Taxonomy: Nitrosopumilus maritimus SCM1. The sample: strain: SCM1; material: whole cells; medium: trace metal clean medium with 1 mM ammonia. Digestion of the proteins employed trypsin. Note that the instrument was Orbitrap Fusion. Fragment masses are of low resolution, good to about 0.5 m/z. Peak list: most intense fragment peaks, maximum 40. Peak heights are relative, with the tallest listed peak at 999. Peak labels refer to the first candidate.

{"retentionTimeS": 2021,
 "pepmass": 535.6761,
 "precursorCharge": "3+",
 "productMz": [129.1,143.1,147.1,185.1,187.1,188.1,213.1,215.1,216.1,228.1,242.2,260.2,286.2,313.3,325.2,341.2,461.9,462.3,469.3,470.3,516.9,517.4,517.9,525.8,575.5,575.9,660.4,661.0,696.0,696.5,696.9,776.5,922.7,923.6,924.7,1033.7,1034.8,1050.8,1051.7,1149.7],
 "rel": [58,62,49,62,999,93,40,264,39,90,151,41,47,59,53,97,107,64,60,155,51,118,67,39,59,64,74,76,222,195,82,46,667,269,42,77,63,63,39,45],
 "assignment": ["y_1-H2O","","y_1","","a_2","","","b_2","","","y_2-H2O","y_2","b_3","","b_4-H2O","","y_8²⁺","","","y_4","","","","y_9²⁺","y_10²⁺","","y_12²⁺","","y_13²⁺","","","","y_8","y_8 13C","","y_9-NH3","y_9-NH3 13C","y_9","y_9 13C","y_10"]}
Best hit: TLAGIVQPNLKPLLK - 99%
PTMs: none | Molecular formula: C75H133N19O19 | Calculated mass: 1604.0025 Da | Error: +2.5 ppm | Explained intensity: 72% | Protein match: Roadblock/LAMTOR2 domain-containing protein (Nmar_0852, A9A1B3) | Residues: 42-56 | Order taken from the database: T1-L2, G4-I5, P8-K11, P12-L13